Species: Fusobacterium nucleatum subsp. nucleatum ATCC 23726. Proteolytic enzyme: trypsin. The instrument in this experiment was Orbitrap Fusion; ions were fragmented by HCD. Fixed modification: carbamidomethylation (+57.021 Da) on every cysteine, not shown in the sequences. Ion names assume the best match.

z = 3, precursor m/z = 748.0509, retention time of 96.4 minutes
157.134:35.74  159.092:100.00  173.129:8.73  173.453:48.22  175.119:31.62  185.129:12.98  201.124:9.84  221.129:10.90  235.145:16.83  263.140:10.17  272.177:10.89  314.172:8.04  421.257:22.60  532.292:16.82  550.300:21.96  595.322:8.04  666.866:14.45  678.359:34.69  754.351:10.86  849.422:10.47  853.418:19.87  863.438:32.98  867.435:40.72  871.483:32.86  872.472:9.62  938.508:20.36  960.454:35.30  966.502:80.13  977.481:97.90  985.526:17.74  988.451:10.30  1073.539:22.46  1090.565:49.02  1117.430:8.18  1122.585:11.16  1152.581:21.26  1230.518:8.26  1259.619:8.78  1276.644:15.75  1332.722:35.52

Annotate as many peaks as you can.
y1 (175.119) | y3 (421.257) | y4 (550.300) | y5 (678.359) | y7 (863.438) | y8 (977.481) | y9 (1090.565) | y10 (1276.644) | b2 (201.124) | b6 (595.322) | b9 (867.435) | b10 (966.502) | b11 (1152.581) | y4-H2O (532.292) | y8-NH3 (960.454) | y9-NH3 (1073.539) | y10-NH3 (1259.619) | b9-H2O (849.422) | a2 (173.129) | a10 (938.508) | W immonium (159.092)

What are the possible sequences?
ISGLSHGTNVWLNNAQEFVR [0.99]
Likely interfering peptide: AIEANNDLAPLHNPANLMGIR/3 at m/z 748.72, with b2 (185.129) | b3 (314.172) | y8 (871.483) | y9 (985.526) | b11 (1122.585) | y12 (1332.722)